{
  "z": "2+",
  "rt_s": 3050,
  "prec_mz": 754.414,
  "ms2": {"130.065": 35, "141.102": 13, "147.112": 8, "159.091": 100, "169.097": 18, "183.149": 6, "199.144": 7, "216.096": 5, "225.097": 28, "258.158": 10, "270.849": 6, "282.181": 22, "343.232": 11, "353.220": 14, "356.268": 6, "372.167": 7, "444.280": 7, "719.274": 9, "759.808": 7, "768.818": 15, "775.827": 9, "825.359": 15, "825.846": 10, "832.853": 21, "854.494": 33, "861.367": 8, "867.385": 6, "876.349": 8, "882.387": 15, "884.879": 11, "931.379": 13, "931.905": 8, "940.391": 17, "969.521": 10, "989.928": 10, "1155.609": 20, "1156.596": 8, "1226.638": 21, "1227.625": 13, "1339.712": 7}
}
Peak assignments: a(2) 141.10, y(1) 147.11, immonium W 159.09, b(2) 169.10, b(3) 282.18, y(3) 343.23, b(4) 353.22, y(4) 444.28, y(8) 854.49, y(9) 969.52, y(10) 1155.61, y(11) 1226.64, y(12) 1339.71
Proposed peptides:
- APIAWDPVDVTPVK: 99%
Modifications: none
Calculated mass: 1506.8082 Da
Bond coverage: 8 of 13
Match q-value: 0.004
Protein's organism: Caenorhabditis elegans
Observed mass: 1506.813 Da

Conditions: Material from Caenorhabditis elegans was analysed. The enzyme used for digestion was trypsin. These are HCD spectra acquired on Orbitrap Exploris 480.